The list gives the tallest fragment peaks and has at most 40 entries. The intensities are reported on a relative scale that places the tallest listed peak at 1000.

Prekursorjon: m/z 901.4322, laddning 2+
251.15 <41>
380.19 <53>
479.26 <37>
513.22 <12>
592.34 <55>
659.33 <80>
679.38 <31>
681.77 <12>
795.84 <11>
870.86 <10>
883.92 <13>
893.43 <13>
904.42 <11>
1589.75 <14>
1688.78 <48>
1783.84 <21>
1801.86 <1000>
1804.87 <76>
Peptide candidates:
1. LHEVISGDYEPSQAEK, 90%
PTMs: none | Monoisotopic mass: 1800.8530 Da | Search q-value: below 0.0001 | Protein match: DNA-binding protein RAP1 (RAP1, P11938) | Taxon: Saccharomyces cerevisiae | Neutral mass: 1800.850 Da | Stretches of unproven order: G7-E10, P11-K16
Peak annotations: b2 = 251.15, b3 = 380.19, b4 = 479.26, b5 = 592.34, y6 = 659.33, b6 = 679.38, y15 = 1688.78, p = 1801.86

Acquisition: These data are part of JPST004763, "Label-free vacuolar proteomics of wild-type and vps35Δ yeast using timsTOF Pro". The sample analysed here came from Saccharomyces cerevisiae. Recorded for this sample: strain: BY4741; material: isolated vacuoles; genotype: vps35 deletion; time: stationary phase. The protease used was trypsin. Mass spectrometer used: timsTOF Pro.